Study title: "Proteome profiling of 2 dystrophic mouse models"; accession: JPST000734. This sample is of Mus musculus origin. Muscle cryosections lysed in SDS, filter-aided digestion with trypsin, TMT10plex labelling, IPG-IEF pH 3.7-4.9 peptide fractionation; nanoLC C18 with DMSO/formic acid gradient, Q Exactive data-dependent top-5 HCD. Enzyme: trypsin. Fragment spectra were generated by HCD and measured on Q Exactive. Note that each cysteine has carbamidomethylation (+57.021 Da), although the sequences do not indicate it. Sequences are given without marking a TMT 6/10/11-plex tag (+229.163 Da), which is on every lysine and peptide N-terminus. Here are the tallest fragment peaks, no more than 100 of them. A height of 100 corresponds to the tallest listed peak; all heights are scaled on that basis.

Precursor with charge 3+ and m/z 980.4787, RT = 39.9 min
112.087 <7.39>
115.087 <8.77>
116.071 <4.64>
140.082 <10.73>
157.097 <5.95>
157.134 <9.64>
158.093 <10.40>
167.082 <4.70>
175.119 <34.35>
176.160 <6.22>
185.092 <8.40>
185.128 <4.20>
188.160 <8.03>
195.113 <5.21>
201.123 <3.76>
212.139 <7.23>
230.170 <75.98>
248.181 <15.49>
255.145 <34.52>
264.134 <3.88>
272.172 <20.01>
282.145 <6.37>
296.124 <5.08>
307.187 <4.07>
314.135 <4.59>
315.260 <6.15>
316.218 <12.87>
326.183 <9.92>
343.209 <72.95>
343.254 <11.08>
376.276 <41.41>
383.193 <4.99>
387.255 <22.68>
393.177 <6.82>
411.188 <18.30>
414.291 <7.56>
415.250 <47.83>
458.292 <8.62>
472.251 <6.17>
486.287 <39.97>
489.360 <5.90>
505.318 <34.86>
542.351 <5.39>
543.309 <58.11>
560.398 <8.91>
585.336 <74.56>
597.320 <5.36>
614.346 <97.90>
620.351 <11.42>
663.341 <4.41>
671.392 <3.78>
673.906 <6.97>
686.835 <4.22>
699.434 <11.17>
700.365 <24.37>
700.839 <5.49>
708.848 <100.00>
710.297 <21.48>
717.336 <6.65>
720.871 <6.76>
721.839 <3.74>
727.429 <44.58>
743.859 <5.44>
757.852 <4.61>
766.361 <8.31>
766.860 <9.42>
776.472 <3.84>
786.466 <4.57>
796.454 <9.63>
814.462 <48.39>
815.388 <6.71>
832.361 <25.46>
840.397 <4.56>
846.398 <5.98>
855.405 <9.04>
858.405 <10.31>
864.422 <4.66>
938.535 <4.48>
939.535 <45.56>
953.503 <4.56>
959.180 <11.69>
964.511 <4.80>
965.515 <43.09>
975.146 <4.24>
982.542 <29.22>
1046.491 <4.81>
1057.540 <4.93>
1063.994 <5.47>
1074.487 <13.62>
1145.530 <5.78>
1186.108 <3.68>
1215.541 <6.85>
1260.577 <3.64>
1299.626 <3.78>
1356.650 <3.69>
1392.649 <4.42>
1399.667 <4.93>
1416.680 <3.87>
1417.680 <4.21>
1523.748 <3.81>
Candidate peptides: {"NAAGAISPPSEPSDAITCRDDLEAPR": "90%"}
PTMs: only the fixed ones | Elemental formula: C119[13C]4H200N35[15N]O45S | Calculated monoisotopic mass: 2938.4294 Da | Precursor mass error: -5.1 ppm | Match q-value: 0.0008 | Protein's organism: Mus musculus | Measured neutral mass: 2938.414 Da
Fragment ions: 175.119 [y1 +R] | 272.172 [y2 +P] | 343.209 [y3 +A] | 472.251 [y4 +E] | 585.336 [y5 +L] | 700.365 [y6 +D] | 815.388 [y7 +D] | 1416.680 [y12] | 708.848 [y12^2] | 766.361 [y13^2 +D] | 858.405 [y15^2 +PS] | 415.250 [b2 +NA] | 486.287 [b3 +A] | 543.309 [b4 +G] | 614.346 [b5 +A] | 727.429 [b6 +I] | 814.462 [b7 +S] | 1523.748 [b14] | 158.093 [y1-NH3] | 255.145 [y2-NH3] | 326.183 [y3-NH3] | 1215.541 [y10-NH3] | 1399.667 [y12-NH3] | 757.852 [y13-NH3^2] | 597.320 [b5-NH3] | 796.454 [b7-H2O] | 316.218 [a1] | 387.255 [a2] | 458.292 [a3] | 699.434 [a6] | 786.466 [a7] | 157.097 [internal SP-CO] | 157.134 [internal AI-CO] | 167.082 [internal SP-H2O] | 185.092 [internal SP] | 185.128 [internal AI] | 195.113 [internal PP] | 201.123 [internal IS] | 264.134 [internal SPP-H2O] | 282.145 [internal SPP] | 296.124 [internal PSE-H2O] | 314.135 [internal PSE] | 411.188 [internal PPSE] | 112.087 [imm. R-NH3] | 230.170 [intact tag] | 766.860 [y13^2 13C] | 1417.680 [y12 13C]